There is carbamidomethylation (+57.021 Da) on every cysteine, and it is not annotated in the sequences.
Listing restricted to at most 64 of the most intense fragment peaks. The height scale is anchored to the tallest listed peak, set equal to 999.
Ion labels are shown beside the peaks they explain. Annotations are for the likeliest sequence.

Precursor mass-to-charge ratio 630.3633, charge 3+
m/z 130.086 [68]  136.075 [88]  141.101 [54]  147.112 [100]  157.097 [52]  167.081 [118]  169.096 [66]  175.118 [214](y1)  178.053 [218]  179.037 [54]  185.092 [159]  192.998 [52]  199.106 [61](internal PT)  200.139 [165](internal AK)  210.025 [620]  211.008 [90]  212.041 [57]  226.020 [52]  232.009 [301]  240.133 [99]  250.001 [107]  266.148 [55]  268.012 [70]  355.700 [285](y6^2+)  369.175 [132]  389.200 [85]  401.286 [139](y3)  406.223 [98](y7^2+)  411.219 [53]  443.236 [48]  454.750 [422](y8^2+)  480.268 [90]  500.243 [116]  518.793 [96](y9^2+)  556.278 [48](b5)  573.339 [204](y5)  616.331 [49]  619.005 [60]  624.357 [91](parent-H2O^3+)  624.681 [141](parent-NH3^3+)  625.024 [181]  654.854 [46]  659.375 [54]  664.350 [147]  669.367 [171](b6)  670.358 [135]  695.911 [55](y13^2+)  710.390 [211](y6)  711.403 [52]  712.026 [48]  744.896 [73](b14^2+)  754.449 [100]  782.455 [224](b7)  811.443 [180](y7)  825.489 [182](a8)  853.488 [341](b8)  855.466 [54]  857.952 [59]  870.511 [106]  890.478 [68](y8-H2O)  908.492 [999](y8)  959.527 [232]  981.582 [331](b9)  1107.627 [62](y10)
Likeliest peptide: LRDNGLLAKPTHGDIIR 0.99
Chemical formula: C82H141N27O24
Backbone bonds with an ion: 11 of 16
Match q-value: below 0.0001
Neutral mass: 1888.068 Da
Residues whose order the peaks leave open: L1-N4, G13-D14

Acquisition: Species listed for the study: Homo sapiens and Mus musculus. Digestion of the proteins employed trypsin. Which instrument? Q Exactive.